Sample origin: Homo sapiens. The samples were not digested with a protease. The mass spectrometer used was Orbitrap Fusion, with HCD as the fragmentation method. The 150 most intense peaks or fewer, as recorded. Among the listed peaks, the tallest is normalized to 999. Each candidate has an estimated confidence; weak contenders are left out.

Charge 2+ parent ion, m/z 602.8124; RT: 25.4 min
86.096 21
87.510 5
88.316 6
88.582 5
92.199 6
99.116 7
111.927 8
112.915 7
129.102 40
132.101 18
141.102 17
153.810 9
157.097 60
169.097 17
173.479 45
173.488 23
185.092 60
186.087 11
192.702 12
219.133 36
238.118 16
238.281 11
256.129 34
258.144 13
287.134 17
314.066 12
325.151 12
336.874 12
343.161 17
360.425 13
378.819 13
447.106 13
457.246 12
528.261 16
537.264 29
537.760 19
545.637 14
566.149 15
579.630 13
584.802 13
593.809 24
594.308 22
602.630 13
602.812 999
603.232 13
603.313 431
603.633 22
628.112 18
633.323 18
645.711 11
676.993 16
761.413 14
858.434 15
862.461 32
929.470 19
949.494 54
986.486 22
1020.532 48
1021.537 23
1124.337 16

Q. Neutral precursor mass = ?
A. 1203.610 Da [(m/z − 1.00728) × 2].

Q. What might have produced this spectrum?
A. SPASTKTGQAGSL
Probability correct: 0.99
Runners-up: none

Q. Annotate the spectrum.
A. 86.096 imm(L/I), 132.101 y1, 141.102 int. PA-CO, 157.097 a2, 169.097 int. PA, 185.092 b2, 186.087 int. GQ, 219.133 y2, 238.118 b3-H2O, 256.129 b3, 258.144 y3-H2O, 287.134 int. TGQ, 325.151 b4-H2O, 343.161 b4, 528.261 b12-H2O²⁺, 537.264 b12²⁺, 593.809 precursor-H2O²⁺, 594.308 precursor-H2O²⁺ 13C, 602.812 precursor²⁺, 603.313 precursor²⁺ 13C, 633.323 y7, 761.413 y8, 858.434 b9, 862.461 y9, 929.470 b10, 949.494 y10, 986.486 b11, 1020.532 y11, 1021.537 y11 13C